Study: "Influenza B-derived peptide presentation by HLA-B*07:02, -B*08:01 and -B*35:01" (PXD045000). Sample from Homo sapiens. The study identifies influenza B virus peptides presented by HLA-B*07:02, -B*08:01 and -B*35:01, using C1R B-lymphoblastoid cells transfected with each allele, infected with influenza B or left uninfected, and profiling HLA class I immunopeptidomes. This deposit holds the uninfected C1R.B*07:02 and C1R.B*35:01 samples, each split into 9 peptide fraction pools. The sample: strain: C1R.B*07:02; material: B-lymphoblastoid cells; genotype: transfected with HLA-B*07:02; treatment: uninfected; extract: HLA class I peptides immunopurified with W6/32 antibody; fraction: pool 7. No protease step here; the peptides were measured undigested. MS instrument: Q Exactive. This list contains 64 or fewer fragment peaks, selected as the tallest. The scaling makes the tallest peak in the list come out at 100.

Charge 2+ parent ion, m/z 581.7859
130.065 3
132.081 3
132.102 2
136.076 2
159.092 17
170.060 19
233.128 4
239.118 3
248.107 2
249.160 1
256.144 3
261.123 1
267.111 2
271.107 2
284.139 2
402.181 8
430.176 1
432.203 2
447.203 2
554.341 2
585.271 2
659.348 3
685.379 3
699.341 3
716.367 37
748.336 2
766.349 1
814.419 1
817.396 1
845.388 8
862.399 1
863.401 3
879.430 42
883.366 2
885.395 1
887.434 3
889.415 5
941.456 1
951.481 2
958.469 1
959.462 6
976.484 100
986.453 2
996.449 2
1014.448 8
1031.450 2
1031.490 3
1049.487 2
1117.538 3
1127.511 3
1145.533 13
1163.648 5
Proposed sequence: WPYGNRQEI
Reliability: 0.99
Other contenders: none in contention
Monoisotopic mass: 1161.5567 Da
Precursor mass error: +0.5 ppm
Explained intensity: 67%
Backbone bonds with an ion: 5 of 8
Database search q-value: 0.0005
Taxon: Homo sapiens
Precursor neutral mass: 1161.557 Da
Residues the ladder does not order: N5-E8
Fragment assignments: y(1)+ 132.10, y(5)+ 659.35, y(6)+ 716.37, y(7)+ 879.43, y(8)+ 976.48, b(2)+ 284.14, b(3)+ 447.20, y(6)-NH3+ 699.34, y(7)-NH3+ 862.40, y(8)-H2O+ 958.47, y(8)-NH3+ 959.46, b(7)-NH3+ 885.40, b(8)-NH3+ 1014.45, a(2)+ 256.14, int(PY-CO) 233.13, int(PY) 261.12, immonium Y 136.08, immonium W 159.09